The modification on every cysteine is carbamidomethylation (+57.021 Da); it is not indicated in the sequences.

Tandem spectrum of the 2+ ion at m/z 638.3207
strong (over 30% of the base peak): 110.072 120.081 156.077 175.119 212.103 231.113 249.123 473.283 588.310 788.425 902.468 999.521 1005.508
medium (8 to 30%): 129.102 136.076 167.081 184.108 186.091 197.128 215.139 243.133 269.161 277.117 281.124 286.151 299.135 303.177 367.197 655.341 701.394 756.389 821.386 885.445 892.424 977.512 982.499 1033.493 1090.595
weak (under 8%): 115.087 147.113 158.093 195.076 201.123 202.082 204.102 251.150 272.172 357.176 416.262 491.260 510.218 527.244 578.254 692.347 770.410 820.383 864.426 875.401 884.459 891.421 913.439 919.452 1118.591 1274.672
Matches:
1. EFPNSLDGIQR 0.99
PTMs: none | Mass error: +1.0 ppm | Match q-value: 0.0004 | Order not fixed by the main ion series: E1-F2
Peak annotations: 120.081 is immonium F, 158.093 is y1-NH3, 175.119 is y1, 184.108 is internal-PN-CO, 201.123 is internal-SL, 202.082 is internal-NS, 212.103 is internal-PN, 249.123 is a2, 277.117 is b2, 281.124 is internal-PNS-H2O, 286.151 is y2-NH3, 299.135 is internal-PNS, 303.177 is y2, 416.262 is y3, 473.283 is y4, 491.260 is y9-H2O 2+, 527.244 is internal-PNSLD, 588.310 is y5, 701.394 is y6, 770.410 is y7-H2O, 788.425 is y7, 884.459 is y8-H2O, 885.445 is y8-NH3, 902.468 is y8, 982.499 is y9-NH3, 999.521 is y9

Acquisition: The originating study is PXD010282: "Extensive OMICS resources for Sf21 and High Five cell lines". Species listed for the study: Spodoptera frugiperda and Trichoplusia ni. Recorded for this sample: strain: Sf21; material: cells; extract: tryptic peptides, high pH reversed-phase prefractionated; method: MaxQuant Andromeda peak list, HCD FTMS. Protease used: trypsin. Multiply charged fragments may be listed at their singly charged m/z, since the data were charge-deconvoluted.